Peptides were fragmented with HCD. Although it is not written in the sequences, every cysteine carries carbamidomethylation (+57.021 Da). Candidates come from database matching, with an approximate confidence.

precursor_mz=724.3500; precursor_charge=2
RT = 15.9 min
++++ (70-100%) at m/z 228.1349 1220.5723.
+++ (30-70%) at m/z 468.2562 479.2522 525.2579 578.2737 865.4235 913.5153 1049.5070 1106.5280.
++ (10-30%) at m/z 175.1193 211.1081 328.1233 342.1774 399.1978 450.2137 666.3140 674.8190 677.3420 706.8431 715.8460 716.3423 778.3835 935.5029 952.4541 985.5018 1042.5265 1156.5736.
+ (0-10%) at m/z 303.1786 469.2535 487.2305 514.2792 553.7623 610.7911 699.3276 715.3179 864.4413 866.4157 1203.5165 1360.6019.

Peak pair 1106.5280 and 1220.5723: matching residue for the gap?
Peak-to-peak difference 114.0443; matches asparagine (N), residue mass 114.0429.

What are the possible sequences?
VQNGPSSTVQM[Oxidation]QR
Probability correct: 99%

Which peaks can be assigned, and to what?
175.12 y1
211.11 b2-NH3
228.13 b2
303.18 y2
342.18 b3
399.20 b4
450.21 y3
525.26 y9++
553.76 y10++
578.27 y4
610.79 y11++
674.82 y12++
677.34 y5
715.85 precursor-NH3++
716.34 precursor-NH3++ iso1
778.38 y6
865.42 y7
952.45 y8
985.50 y9-CH4SO
1042.53 y10-CH4SO
1049.51 y9
1106.53 y10
1156.57 y11-CH4SO
1220.57 y11

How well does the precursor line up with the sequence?
Against the calculated m/z of 724.3515, the error is -2.1 ppm.

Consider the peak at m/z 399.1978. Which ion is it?
Peak at m/z 399.1978, assigned b4: the first 4 residues (VQNG), charge 1+.

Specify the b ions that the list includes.
b2, b3 and b4.

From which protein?
Protein transport protein Sec24C (SEC24C, P53992), residues 91 to 103.